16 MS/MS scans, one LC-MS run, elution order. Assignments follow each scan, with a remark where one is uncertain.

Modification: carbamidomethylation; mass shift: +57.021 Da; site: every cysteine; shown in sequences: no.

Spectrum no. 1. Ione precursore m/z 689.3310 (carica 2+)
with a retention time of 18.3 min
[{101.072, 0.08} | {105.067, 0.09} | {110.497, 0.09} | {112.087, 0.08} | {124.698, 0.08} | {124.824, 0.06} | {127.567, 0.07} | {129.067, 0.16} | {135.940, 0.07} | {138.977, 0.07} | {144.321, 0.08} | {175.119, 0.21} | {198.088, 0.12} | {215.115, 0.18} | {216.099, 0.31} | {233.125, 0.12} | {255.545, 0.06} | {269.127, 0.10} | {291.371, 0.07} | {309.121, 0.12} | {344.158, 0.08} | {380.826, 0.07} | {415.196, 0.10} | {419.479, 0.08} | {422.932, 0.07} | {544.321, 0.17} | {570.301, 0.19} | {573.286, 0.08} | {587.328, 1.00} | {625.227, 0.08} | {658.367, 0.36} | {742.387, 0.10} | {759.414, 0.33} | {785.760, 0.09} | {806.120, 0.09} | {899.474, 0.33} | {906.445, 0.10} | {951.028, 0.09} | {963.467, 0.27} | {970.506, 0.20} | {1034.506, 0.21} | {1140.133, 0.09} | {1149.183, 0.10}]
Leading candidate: QGGTAGRSDTSAGGR
Probability: 0.60
Observed mass: 1376.647 Da
Ions assigned: a1 101.072; Imm-R-NH3 112.087; y1 175.119; a3 215.115; b4 344.158; b5 415.196; y9 906.445; y10 963.467; y11 1034.506

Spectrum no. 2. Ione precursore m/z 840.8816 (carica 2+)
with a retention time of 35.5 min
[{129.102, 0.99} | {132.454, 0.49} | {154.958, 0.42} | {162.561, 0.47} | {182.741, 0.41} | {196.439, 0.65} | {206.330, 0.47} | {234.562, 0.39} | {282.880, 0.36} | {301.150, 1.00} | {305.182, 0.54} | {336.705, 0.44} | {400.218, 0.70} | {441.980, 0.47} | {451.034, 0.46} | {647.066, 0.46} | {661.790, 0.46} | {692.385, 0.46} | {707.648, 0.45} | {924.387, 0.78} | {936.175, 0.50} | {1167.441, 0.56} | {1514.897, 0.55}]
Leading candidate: GKDVEEVGCCLETGK
Probability: 0.90
Elemental formula: C67H113N19O27S2
Matched intensity: 32%
Cleavages seen: 4 of 14
Source protein: GDP-mannose 4,6 dehydratase (GMDS, A0A671VY07)
Residues: 298-312
Protein's organism: Sparus aurata
Observed mass: 1679.749 Da
Ions assigned: y1-H2O 129.102; b3 301.150; y3 305.182; b4 400.218; y8 924.387

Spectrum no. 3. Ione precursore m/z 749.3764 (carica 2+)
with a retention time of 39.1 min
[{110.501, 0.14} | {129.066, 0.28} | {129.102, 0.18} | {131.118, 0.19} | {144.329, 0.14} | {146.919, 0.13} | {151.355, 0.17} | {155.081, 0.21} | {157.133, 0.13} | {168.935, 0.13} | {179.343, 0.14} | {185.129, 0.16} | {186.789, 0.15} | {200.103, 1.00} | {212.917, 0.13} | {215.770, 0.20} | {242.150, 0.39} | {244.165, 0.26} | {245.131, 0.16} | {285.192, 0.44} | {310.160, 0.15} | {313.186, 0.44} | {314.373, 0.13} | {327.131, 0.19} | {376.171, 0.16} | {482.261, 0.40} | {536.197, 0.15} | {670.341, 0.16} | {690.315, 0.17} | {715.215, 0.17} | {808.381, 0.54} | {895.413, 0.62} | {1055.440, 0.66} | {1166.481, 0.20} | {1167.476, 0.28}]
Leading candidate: unknown
Observed mass: 1496.738 Da

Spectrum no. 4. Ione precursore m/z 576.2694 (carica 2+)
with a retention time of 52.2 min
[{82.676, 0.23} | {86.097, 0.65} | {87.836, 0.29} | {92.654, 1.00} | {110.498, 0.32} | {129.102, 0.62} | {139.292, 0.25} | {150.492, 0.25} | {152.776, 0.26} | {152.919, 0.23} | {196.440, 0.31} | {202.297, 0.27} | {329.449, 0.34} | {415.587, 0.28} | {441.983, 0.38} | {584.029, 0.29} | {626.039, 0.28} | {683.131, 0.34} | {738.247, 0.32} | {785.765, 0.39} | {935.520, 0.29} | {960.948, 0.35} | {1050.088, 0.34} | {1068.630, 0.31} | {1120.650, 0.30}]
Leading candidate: unknown
Observed mass: 1150.524 Da

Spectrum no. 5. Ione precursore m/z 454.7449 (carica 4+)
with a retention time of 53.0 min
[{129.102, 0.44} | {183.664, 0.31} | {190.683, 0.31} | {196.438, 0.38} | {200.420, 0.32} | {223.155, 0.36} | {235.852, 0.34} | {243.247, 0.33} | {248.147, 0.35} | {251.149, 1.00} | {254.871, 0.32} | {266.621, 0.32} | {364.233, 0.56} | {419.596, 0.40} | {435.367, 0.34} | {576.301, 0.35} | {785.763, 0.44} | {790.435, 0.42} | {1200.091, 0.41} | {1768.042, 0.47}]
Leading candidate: IHLYSIQGNTLKDEGK
Probability: 0.90
Elemental formula: C80H130N22O26
Matched intensity: 38%
Cleavages seen: 4 of 15
Source protein: WD repeat domain 1 (WDR1, A0A671UFB5)
Residues: 471-486
Protein's organism: Sparus aurata
Observed mass: 1814.950 Da
Ions assigned: y1-H2O 129.102; a2 223.155; b2 251.149; b3 364.233; y5 576.301; y7 790.435

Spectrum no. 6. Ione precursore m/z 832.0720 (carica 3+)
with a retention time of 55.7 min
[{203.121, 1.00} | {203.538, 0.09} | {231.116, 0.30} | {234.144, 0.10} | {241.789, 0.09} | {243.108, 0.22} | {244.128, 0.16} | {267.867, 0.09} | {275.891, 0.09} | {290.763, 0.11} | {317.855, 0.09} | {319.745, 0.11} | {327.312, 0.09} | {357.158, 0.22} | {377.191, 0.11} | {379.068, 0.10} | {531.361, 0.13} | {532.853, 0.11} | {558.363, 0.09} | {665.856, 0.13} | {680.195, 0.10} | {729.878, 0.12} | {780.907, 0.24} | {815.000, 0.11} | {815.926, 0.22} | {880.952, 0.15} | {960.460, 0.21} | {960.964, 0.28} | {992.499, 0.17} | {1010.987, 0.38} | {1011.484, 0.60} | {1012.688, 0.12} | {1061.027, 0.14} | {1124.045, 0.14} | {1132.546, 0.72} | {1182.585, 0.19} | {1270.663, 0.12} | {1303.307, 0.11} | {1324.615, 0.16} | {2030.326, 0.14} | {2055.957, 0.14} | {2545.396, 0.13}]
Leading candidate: MVGSVTCEATQGSQTPVSETLRR
Probability: 0.90
Elemental formula: C100H172N32O38S2
Matched intensity: 53%
Cleavages seen: 6 of 22
Source protein: Ig-like domain-containing protein (A0A671TF04)
Residues: 73-95
Protein's organism: Sparus aurata
Observed mass: 2493.194 Da
Ions assigned: a2 203.121; b2 231.116; internal VGS 244.128; b4-H2O 357.158; y12^2+ 665.856; y13^2+ 729.878; y15^2+ 815.926; y17^2+ 960.460; y17^2+ isotope 960.964; y18^2+ 1010.987; y18^2+ isotope 1011.484; y21^2+ 1132.546

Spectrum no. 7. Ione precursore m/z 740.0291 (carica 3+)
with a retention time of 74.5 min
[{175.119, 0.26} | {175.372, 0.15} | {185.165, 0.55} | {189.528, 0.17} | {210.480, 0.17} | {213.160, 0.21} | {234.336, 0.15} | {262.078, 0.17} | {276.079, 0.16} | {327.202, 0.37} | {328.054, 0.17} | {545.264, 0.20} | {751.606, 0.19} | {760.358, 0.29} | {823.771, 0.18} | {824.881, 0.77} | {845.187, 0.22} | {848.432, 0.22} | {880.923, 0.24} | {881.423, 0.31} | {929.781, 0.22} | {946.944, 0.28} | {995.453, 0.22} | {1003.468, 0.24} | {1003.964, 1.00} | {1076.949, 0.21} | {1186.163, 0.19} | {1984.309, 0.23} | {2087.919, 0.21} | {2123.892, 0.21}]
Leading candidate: LVNMLESVQDNQQRMEQR
Probability: 0.90
Elemental formula: C89H152N30O32S2
Matched intensity: 29%
Cleavages seen: 5 of 17
Source protein: Caveolae associated protein 2a (CAVIN2, A0A671W2Q9)
Residues: 90-107
Protein's organism: Sparus aurata
Observed mass: 2217.065 Da
Ions assigned: y1 175.119; a2 185.165; b2 213.160; b3 327.202; y8^2+ 545.264; y14^2+ 880.923; y14^2+ isotope 881.423; y16^2+ 1003.468

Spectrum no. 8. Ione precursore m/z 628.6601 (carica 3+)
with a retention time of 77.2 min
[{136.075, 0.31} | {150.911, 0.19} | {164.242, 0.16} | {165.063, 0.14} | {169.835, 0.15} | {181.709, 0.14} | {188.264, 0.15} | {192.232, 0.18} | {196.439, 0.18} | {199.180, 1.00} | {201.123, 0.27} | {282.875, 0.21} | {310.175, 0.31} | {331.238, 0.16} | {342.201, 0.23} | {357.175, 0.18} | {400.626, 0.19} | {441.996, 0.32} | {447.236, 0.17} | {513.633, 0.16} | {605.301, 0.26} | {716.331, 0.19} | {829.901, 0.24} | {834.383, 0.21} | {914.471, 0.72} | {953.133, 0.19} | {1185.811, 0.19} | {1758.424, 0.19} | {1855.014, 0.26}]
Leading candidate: LLDLQSYHPQLEHYK
Probability: 0.90
Elemental formula: C87H130N22O25
Matched intensity: 44%
Cleavages seen: 4 of 14
Source protein: Desmoplakin b (LOC115591463, A0A671W225)
Residues: 973-987
Protein's organism: Sparus aurata
Observed mass: 1882.958 Da
Ions assigned: Imm-Y 136.075; a2 199.180; y2 310.175; b3 342.201; internal DLQ 357.175; y3 447.236; internal PQLEH 605.301; y7 914.471

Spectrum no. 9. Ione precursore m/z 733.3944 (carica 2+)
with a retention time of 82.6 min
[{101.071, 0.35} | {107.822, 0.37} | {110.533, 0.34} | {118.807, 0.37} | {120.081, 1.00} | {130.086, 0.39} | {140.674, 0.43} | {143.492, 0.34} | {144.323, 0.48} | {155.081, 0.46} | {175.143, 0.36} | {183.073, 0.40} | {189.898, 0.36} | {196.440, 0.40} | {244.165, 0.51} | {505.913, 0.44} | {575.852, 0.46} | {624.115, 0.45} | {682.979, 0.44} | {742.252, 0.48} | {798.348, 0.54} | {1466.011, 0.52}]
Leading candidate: not identified
Observed mass: 1464.774 Da

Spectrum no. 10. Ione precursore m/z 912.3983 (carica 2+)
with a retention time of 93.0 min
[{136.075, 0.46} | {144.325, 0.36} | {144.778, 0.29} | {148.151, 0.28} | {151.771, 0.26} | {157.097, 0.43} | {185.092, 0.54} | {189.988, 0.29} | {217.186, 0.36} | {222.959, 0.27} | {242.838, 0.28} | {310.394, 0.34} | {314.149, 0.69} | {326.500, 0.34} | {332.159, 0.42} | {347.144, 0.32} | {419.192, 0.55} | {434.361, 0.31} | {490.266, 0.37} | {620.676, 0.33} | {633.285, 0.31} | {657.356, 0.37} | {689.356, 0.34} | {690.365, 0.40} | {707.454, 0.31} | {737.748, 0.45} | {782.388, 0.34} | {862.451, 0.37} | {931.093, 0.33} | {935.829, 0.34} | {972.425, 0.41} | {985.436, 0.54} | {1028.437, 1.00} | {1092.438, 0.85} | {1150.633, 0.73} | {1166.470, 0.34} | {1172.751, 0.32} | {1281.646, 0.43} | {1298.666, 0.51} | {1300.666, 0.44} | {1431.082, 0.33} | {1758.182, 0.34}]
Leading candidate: SPFSVDVGPACM[+15.9949]PGACR
Probability: 0.90
Elemental formula: C75H118N22O25S3
Matched intensity: 28%
Cleavages seen: 5 of 16
Source protein: Filamin B (FLNB, A0A671XU40)
Residues: 438-454
Protein's organism: Sparus aurata
Observed mass: 1822.782 Da
Ions assigned: a2 157.097; b2 185.092; b3-H2O 314.149; b3 332.159; b4 419.192; b6 633.285; y10-CH4SO 1028.437; y10 1092.438

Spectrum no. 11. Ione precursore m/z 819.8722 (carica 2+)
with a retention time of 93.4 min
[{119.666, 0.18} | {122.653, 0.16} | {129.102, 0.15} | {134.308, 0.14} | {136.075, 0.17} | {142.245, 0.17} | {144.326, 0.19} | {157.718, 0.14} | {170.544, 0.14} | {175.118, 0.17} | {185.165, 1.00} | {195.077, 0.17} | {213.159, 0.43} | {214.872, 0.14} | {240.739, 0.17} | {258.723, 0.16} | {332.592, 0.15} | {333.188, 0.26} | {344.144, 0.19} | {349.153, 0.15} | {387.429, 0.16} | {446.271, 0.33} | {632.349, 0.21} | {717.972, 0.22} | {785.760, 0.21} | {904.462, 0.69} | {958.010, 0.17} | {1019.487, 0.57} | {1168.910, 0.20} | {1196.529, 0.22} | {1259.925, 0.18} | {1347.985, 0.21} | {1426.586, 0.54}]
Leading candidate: no confident match
Observed mass: 1637.730 Da

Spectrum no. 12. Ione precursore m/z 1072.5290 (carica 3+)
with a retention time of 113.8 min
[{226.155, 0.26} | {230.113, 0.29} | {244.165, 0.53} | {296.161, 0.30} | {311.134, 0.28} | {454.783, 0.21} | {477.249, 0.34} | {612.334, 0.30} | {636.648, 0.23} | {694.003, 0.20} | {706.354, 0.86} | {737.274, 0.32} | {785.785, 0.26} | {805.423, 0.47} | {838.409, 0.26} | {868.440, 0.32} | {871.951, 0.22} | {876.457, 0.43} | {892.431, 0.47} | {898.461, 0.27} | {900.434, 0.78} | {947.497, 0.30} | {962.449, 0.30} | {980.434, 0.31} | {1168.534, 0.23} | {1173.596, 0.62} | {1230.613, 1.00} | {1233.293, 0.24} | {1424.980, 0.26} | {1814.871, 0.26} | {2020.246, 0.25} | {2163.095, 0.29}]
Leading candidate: ASAVSTILGLQDTQQDTQQGPEAAVTQGCIK
Probability: 0.90
Elemental formula: C133H223N39O51S
Matched intensity: 40%
Cleavages seen: 8 of 30
Source protein: Si:dkeyp-69e1.8 (si:dkeyp-69e1.8, A0A671YPB5)
Residues: 23-53
Protein's organism: Sparus aurata
Observed mass: 3214.565 Da
Ions assigned: b3 230.113; y4 477.249; b7-H2O 612.334; y6 706.354; y7 805.423; y8 876.457; y9 947.497; y11 1173.596; y12 1230.613

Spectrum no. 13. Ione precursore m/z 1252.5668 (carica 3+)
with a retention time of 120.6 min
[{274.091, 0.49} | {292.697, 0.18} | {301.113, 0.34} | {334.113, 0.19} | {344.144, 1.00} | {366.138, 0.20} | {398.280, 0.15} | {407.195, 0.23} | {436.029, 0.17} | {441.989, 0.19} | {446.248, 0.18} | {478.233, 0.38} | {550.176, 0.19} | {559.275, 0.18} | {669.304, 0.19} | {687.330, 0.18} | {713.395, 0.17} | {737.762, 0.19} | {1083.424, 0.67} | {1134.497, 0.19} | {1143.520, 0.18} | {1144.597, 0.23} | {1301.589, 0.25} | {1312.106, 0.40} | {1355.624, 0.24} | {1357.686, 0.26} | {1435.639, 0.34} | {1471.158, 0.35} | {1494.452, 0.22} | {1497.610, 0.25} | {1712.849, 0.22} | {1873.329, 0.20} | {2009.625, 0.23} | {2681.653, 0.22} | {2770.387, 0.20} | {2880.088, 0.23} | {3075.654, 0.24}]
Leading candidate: DLDLTEQACSPLQQSFNEYCPDIQRQEDEVK
Probability: 0.60
Observed mass: 3754.679 Da
Ions assigned: b3 344.144; b6-H2O 669.304; y18-NH3^2+ 1134.497; y9 1144.597; y21^2+ 1312.106; y22^2+ 1355.624; y23^2+ 1435.639; y24^2+ 1471.158

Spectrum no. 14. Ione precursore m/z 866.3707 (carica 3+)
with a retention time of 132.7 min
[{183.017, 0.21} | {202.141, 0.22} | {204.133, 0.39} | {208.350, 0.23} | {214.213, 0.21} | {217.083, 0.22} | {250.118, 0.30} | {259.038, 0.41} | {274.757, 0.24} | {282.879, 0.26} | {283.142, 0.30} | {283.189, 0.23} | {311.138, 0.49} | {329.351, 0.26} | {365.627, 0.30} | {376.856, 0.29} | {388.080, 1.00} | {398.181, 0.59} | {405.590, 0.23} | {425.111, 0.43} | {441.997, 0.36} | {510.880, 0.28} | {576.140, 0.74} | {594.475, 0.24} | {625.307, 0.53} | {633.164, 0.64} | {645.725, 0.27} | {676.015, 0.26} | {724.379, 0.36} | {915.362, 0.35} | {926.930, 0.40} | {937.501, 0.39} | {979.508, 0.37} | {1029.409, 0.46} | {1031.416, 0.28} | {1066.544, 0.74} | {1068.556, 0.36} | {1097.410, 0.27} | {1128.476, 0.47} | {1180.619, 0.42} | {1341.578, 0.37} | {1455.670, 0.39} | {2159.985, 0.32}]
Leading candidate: no confident match
Observed mass: 2596.090 Da

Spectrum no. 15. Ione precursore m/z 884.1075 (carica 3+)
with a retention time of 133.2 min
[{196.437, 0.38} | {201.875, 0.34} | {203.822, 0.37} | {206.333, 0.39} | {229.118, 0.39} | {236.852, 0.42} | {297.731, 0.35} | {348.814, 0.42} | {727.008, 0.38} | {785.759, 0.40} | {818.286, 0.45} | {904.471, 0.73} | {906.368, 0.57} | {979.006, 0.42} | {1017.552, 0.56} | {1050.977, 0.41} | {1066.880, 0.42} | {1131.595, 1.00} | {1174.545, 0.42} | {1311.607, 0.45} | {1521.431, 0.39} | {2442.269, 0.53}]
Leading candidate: VESNCSLDPLQYLNIEQTQATVK
Probability: 0.60
Observed mass: 2649.301 Da
Ions assigned: b2 229.118; y8 904.471; y17-NH3^2+ 979.006; y9 1017.552; y10 1131.595

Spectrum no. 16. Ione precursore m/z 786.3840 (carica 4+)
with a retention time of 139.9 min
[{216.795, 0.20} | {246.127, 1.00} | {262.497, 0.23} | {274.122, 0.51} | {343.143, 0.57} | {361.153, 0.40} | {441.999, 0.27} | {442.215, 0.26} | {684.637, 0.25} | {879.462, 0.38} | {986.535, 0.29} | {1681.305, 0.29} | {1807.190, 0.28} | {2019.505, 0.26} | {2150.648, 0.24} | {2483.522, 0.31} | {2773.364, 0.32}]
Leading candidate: CLSVFGNDYDTLDGTGVRDYIHVVDLAK
Probability: 0.60
Observed mass: 3141.507 Da
Ions assigned: a2 246.127; b2 274.122; b3-H2O 343.143; b3 361.153; b4-H2O 442.215; y16^2+ 879.462; y18^2+ 986.535

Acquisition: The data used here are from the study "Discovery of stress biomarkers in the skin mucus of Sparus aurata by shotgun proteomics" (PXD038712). Organism: Sparus aurata. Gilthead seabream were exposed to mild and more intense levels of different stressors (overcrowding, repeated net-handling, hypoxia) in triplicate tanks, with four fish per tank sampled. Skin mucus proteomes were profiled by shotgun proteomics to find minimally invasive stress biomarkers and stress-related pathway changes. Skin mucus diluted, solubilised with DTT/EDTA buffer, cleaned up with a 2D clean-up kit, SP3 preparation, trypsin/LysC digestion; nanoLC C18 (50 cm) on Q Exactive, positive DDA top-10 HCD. The sample: material: skin mucus; treatment: hypoxia. Digest: trypsin. These spectra were measured on Q Exactive.